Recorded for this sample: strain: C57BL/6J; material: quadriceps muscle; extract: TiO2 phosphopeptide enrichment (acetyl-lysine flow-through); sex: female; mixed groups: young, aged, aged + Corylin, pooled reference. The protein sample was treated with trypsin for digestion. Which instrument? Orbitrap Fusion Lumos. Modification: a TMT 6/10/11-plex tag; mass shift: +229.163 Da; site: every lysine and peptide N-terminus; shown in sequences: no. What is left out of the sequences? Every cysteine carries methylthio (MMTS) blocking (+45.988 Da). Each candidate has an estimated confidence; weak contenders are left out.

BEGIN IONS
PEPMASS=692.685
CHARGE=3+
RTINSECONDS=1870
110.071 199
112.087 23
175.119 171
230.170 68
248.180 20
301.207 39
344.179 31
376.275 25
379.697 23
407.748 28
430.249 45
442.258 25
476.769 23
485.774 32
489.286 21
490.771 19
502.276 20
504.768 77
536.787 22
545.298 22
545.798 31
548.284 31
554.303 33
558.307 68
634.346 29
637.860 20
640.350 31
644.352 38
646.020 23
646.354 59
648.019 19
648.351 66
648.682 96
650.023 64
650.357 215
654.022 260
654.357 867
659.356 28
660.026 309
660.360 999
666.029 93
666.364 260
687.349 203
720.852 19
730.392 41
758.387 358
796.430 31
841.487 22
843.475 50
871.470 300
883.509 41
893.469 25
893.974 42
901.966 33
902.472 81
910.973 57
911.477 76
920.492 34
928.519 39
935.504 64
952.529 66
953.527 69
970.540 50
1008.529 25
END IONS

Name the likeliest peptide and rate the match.
AEQEAIHSS[+79.9663]QEIIRR
Confidence: high, 98%
Not ruled out: nothing close

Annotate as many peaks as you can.
b5 = 758.387; parent-H3PO4+++ = 660.026; b6 = 871.470; b4 = 687.349; imm H = 110.071; y1 = 175.119; b14-H3PO4++ = 902.472; b7++ = 504.768; tag ion = 230.170; b3 = 558.307; a6 = 843.475; y8-H3PO4 = 970.540; b2 = 430.249; a5 = 730.392; y7-H3PO4 = 883.509; b1 = 301.207; y9-H3PO4++ = 554.303; y8-H3PO4++ = 485.774; b8++ = 548.284; y6++ = 407.748; a4 = 659.356; y7-H3PO4++ = 442.258; b7 = 1008.529; imm R-NH3 = 112.087

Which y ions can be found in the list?
y1 and y6.